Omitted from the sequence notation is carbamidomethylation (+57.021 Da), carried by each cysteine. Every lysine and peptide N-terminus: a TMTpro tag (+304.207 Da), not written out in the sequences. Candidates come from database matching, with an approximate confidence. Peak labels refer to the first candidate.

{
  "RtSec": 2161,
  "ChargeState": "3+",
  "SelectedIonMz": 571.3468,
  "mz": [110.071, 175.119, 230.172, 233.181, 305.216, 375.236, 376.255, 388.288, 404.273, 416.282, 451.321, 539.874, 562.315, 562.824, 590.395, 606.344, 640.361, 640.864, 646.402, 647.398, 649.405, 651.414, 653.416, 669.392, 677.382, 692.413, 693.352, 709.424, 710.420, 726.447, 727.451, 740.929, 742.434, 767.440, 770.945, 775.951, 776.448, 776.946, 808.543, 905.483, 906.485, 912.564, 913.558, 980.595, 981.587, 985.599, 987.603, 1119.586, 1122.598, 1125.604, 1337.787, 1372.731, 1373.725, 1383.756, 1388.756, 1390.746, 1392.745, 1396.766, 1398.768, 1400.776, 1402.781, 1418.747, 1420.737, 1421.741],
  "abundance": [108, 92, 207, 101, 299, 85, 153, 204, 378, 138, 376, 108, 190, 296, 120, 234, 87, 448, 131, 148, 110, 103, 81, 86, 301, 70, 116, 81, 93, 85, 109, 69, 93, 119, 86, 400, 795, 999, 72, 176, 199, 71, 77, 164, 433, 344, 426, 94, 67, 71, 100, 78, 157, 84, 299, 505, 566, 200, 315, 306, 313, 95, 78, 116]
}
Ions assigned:
y1 +K 451.321
y4++ +SLR 404.273
b1 +A 376.255
b3 +TE 606.344
b4 +A 677.382
y2-NH3 590.395
intact tag 305.216
Sequence: ATEAIDSLRK 90%
Modifications: only the fixed ones
Elemental formula: C62[13C]14H132N16[15N]4O23
Source protein: F-box only protein 28 (FBXO28, Q9NVF7)
Organism: Homo sapiens
Order taken from the database: T2-E3, I5-D6, S7-R9

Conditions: The analysed material came from Homo sapiens. Cell lysis in 8 M urea/EPPS, reduction (TCEP), alkylation (iodoacetamide), chloroform-methanol precipitation, Lys-C/trypsin digestion, TMTpro/TMTproD labelling with bridge channel, pooling, Sep-Pak desalting; Orbitrap Exploris 480 / Eclipse LC-MS/MS. Sample conditions: material: cells. The peptides result from digestion with trypsin. Fragmentation mode: HCD.